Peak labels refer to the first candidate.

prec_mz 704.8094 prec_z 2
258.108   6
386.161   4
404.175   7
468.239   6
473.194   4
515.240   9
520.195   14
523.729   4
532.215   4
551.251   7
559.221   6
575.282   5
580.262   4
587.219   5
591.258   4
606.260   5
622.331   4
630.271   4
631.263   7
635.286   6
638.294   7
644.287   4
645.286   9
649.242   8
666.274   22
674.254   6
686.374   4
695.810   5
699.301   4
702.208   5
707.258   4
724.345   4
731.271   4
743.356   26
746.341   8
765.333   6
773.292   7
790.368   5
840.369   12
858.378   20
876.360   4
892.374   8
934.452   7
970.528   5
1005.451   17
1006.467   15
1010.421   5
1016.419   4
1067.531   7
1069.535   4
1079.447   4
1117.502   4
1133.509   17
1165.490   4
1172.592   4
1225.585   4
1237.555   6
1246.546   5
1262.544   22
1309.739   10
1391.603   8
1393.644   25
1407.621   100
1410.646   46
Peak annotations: [(258.108, "y2-H2O"), (386.161, "y3-H2O"), (404.175, "y3"), (515.240, "b5"), (551.251, "y4"), (644.287, "b6"), (649.242, "y5-NH3"), (666.274, "y5"), (695.810, "parent-H2O²⁺"), (743.356, "b7"), (765.333, "y6"), (840.369, "b8-H2O"), (858.378, "b8"), (876.360, "y7-H2O"), (1005.451, "b9"), (1133.509, "b10"), (1262.544, "b11")]
Peptide call: LASQDEVDFQEQ
Match probability: 99%
Other contenders: none
Modified residues: none | Backbone bonds with an ion: 7 of 11 | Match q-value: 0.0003 | Protein's organism: Periconia digitata | Precursor neutral mass: 1407.604 Da | Specificity: one end was not made by the enzyme

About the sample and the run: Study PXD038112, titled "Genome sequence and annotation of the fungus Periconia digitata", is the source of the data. Organism(s): Periconia digitata. Recorded for this sample: strain: Y3 (CNCM I-4278); material: mycelium. Peptides were generated by digestion with trypsin. Source instrument: timsTOF Pro.